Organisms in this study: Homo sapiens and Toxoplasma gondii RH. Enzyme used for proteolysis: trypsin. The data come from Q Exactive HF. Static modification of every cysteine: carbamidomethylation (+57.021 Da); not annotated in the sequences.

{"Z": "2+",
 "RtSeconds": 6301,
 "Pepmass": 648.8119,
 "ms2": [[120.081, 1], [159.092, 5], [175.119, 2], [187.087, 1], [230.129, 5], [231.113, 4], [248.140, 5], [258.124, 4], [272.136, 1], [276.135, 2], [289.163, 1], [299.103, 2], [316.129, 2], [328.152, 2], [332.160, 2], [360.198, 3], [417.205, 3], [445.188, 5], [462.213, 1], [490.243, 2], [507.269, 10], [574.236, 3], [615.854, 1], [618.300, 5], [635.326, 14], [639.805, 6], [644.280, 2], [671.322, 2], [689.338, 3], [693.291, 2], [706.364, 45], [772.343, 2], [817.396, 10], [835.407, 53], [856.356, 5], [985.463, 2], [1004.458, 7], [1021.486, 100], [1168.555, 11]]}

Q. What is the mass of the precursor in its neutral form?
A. Evaluating 2 × (m/z − 1.00728) gives 1295.609 Da.

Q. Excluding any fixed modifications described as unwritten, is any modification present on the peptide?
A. No, none to report.

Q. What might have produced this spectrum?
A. QFWEAQFANR
Certainty: 99%

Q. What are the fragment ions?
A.
ion	m/z
imm. F	120.081
imm. W	159.092
y1	175.119
a2	248.140
b2-H2O	258.124
y2-NH3	272.136
b2	276.135
y2	289.163
internal WE	316.129
y3	360.198
b3-NH3	445.188
b3	462.213
y4-NH3	490.243
y4	507.269
b4-NH3	574.236
y5-NH3	618.300
y5	635.326
precursor-H2O²⁺	639.805
b5-H2O	644.280
y6-NH3	689.338
y6	706.364
b6-H2O	772.343
y7-H2O	817.396
y7	835.407
y8-NH3	1004.458
y8	1021.486
y9	1168.555

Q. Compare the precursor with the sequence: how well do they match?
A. Theoretical m/z = 648.8096, thus error = +3.5 ppm.

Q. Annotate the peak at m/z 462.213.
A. That peak, m/z 462.213, is b3: the first 3 residues (QFW), charge 1+.

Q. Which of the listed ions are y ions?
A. y1, y2, y3, y4, y5, y6, y7, y8 and y9.

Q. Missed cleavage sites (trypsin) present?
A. No missed cleavages.